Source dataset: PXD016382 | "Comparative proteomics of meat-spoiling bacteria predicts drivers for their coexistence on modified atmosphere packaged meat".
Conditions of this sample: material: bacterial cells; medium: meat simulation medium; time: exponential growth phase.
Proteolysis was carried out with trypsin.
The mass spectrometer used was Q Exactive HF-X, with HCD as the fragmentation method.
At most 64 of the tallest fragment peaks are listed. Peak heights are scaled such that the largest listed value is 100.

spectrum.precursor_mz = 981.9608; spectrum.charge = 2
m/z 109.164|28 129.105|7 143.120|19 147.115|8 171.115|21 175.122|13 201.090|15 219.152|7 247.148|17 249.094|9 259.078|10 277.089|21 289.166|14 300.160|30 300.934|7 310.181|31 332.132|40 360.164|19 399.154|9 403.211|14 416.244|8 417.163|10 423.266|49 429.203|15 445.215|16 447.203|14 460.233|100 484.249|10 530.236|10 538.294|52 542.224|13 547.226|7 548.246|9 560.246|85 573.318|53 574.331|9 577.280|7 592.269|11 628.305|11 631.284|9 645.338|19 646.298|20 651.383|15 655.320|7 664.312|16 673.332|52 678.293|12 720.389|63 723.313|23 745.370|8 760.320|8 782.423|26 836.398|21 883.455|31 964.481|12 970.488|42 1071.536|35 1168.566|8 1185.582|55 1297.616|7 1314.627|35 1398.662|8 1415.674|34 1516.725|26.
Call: GLEM[Oxidation]TTENTSYFLGNNR, probability 0.99
PTMs: oxidation on M4
Formula: C82H127N23O31S
Precursor error: +14.3 ppm
Explained intensity: 47%
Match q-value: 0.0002
Protein: Probable cadmium-transporting ATPase (CNY62_07140, A0A1D2KXA6)
Location: 466-482
Neutral mass: 1961.907 Da
Peak identities:
a2+ 143.120
b2+ 171.115
y1+ 175.122
int(M[Oxidation]T) 249.094
int(EM[Oxidation]-H2O) 259.078
int(EM[Oxidation]) 277.089
y2+ 289.166
b3+ 300.160
y3+ 403.211
y4+ 460.233
b5-CH4SO+ 484.249
b5-H2O+ 530.236
b5+ 548.246
y5+ 573.318
b6-H2O+ 631.284
y6+ 720.389
y7+ 883.455
y8+ 970.488
y9+ 1071.536
y10+ 1185.582
y11+ 1314.627
y12+ 1415.674
y13+ 1516.725